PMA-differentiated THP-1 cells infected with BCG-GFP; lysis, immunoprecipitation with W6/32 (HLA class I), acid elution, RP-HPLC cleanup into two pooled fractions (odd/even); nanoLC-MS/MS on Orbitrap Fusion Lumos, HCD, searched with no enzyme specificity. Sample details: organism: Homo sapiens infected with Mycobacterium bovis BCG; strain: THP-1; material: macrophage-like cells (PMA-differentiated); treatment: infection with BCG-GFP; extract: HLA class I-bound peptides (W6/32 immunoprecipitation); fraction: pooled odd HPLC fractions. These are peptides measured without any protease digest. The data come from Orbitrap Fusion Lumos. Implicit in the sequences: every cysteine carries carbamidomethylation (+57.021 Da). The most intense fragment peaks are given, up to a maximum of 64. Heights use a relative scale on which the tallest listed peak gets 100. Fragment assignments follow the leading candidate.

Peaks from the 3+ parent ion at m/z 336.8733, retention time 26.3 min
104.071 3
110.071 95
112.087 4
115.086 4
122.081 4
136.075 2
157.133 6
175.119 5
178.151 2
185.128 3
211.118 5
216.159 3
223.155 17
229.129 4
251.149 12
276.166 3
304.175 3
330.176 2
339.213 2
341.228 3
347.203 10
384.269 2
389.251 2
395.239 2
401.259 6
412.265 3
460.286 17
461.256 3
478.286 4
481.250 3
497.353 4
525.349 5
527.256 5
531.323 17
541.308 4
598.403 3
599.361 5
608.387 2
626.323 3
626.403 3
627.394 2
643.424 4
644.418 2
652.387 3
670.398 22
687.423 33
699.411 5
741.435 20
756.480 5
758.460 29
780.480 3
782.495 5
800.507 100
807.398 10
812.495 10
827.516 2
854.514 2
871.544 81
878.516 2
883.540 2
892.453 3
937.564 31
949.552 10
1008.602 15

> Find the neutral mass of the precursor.
1007.598 Da, the result of (m/z minus 1.00728) times 3.

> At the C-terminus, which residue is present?
Residue: alanine (A).

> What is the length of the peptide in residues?
It has 9 residues.

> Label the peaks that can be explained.
110.071 imm(H), 112.087 imm(R-NH3), 157.133 internal LA-CO, 185.128 internal LA, 223.155 a2, 229.129 y2-NH3, 251.149 b2, 304.175 b3-H2O, 330.176 y3-NH3, 341.228 internal LAR, 347.203 y3, 412.265 internal LARA, 460.286 y4, 461.256 b4-NH3, 478.286 b4, 531.323 y5, 670.398 y6-NH3, 687.423 y6, 741.435 y7-NH3, 758.460 y7, 854.514 y8-NH3, 871.544 y8, 1008.602 p

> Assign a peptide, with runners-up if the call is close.
1. HLARALTRA 0.99

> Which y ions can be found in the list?
y3, y4, y5, y6, y7 and y8.